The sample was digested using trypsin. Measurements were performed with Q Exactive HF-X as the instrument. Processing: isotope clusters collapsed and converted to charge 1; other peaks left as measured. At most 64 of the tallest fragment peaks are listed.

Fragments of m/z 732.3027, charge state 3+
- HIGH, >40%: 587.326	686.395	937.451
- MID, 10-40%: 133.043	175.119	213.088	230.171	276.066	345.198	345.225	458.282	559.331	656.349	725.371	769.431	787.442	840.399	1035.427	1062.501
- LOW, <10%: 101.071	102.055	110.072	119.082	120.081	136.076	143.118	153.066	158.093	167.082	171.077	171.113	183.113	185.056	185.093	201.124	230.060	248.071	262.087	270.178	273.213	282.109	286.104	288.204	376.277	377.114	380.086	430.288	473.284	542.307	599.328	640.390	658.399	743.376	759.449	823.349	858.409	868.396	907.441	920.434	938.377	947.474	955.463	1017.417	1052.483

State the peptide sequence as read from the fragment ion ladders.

Precursor record: m/z 732.3027 | charge 3+ | neutral mass 2193.886 Da.

From the C-terminus, the y series, with water plus one proton (19.018) as its origin:
y1 175.119: +156.101 = R
y2 288.204: +113.085 = L/I
y3 345.225: +57.021 = G
y4 473.284: +128.059 = Q
Last y ion to MH+: 1721.61 = a gap that this step does not resolve

b ladder as read from the N-terminus, with a proton (1.007) as the base:
b1 345.198: +344.191 = D with the terminal +229.16
b2 458.282: +113.084 = L/I
b3 587.326: +129.044 = E
b4 686.395: +99.069 = V
b5 787.442: +101.047 = T
b6 947.474: +160.032 = C(+57.02)
b7 1062.501: +115.027 = D

Joining the ladders at b 1062.501 and y 473.284: 660.12 = a gap that this step does not resolve

Result: [+229.1629]-DLEVTC[+57.0215]D<gap 660.12>QGLR, incomplete where a mass is shown. Read L as L or I.

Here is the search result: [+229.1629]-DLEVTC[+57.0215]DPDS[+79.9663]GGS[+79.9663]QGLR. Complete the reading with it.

660.12 Da is PDS[+79.9663]GGS[+79.9663], whose residues add up to 660.119.
Whole peptide: calculated 2193.885 Da, measured 2193.886.

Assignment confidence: very strong, 99%
Matched peaks: 175.12 y1; 288.20 y2; 345.23 y3; 473.28 y4; 345.20 b1; 458.28 b2; 587.33 b3; 686.40 b4; 787.44 b5; 947.47 b6; 1062.50 b7; 158.09 y1-NH3; 542.31 y5-H3PO4; 599.33 y6-H3PO4; 656.35 y7-H3PO4; 823.35 y8-H3PO4; 938.38 y9-H3PO4; 1035.43 y10-H3PO4; 769.43 b5-H2O; 430.29 a2; 559.33 a3; 658.40 a4; 759.45 a5; 143.12 internal-GL-CO; 171.11 internal-GL; 183.11 internal-VT-H2O; 185.09 internal-DP-CO; 201.12 internal-VT; 213.09 internal-DP; 248.07 internal-C[+57.0215]D-CO; 262.09 internal-TC[+57.0215]; 276.07 internal-C[+57.0215]D; 377.11 internal-TC[+57.0215]D; 380.09 internal-PDS[+79.9663]; 101.07 immonium Q; 102.06 immonium E; 133.04 immonium C(cam); 230.17 intact tag